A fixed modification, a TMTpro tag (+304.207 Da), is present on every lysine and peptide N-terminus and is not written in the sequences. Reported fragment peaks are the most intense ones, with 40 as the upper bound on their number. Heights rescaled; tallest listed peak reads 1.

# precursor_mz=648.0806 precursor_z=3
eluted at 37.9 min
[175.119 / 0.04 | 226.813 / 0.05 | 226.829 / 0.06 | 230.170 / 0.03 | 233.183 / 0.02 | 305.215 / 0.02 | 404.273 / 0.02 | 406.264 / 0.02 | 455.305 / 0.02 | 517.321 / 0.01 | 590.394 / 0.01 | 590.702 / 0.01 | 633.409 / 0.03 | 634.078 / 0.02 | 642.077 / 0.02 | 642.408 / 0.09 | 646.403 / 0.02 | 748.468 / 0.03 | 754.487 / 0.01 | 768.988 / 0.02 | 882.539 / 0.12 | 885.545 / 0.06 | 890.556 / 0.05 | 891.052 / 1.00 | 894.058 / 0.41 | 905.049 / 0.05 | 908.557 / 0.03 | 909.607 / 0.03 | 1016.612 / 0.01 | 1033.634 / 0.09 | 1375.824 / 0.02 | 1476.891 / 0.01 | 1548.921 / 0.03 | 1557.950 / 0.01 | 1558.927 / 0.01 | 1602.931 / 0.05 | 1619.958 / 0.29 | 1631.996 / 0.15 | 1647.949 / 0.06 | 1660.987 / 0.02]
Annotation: prec-17(3+) (642.408); y6 (1033.634); y1 (175.119); b3 (909.607); y8(2+) (768.988); prec-18(3+) (642.077); b3(2+) (455.305); y4(2+) (404.273); b1 (406.264); tag ion (305.215); y6-17 (1016.612); y6(2+) (517.321); y2-17 (590.394)
Peptide matches:
1. TAKPETVKR - 60%

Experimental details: Cleaved with trypsin. Data were collected on Orbitrap Fusion Lumos.